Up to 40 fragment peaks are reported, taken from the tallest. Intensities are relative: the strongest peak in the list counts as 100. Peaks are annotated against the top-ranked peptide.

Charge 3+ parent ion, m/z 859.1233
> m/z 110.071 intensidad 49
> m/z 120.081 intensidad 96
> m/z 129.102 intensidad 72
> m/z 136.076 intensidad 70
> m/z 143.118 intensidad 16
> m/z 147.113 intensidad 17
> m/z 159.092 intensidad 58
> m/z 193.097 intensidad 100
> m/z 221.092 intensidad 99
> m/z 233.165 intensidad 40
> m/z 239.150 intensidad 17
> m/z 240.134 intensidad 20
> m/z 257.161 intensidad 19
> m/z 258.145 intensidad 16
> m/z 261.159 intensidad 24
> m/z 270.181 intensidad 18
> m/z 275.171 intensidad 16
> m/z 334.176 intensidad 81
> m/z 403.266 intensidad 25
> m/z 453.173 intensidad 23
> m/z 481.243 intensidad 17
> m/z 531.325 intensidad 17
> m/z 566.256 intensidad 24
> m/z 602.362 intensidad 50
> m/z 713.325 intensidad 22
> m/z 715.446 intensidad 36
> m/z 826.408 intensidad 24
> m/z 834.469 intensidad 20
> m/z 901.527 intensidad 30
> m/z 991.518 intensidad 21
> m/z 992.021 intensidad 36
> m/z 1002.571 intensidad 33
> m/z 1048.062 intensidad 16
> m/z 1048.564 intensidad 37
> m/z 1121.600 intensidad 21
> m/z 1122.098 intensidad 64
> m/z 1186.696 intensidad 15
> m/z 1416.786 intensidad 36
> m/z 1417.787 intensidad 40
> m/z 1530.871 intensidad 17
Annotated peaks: {"147.11": "y1 +K", "275.17": "y2 +Q", "403.27": "y3 +K", "531.33": "y4 +Q", "602.36": "y5 +A", "715.45": "y6 +L", "901.53": "y7 +W", "1002.57": "y8 +T", "1186.70": "y10 +AL", "1416.79": "y12 +TE", "991.52": "y17²⁺", "1048.06": "y18²⁺ +I", "1121.60": "y19²⁺ +F", "221.09": "b2 +GY", "334.18": "b3 +I", "481.24": "b4 +F", "129.10": "y1-H2O", "257.16": "y2-H2O", "258.15": "y2-NH3", "193.10": "a2", "233.17": "int. IF-CO", "261.16": "int. IF", "453.17": "int. DEAH", "110.07": "immonium H", "120.08": "immonium F", "136.08": "immonium Y", "159.09": "immonium W", "992.02": "y17²⁺ iso1", "1048.56": "y18²⁺ iso1", "1417.79": "y12 iso1"}
Candidate: GYIFIDEAHITEALTWLAQKQK
Confidence in the match: near certain
Also possible: none close
Theoretical neutral mass: 2574.3482 Da
Backbone bonds with an ion: 14 of 21
Protein: Alpha-2-macroglobulin (A2M, Q7SIH1)
Residues: 1091-1112
Protein's organism: Bos taurus
Residues the ladder does not order: G1-Y2, D6-I10, T11-E12, A13-L14

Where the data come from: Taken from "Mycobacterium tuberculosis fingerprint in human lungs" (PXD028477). Species in the dataset: Homo sapiens and Mycobacterium tuberculosis H37Rv. The sample: material: exhaled breath condensate; extract: total protein, trypsin digest. Digestion was done with trypsin. Acquired on Q Exactive HF-X.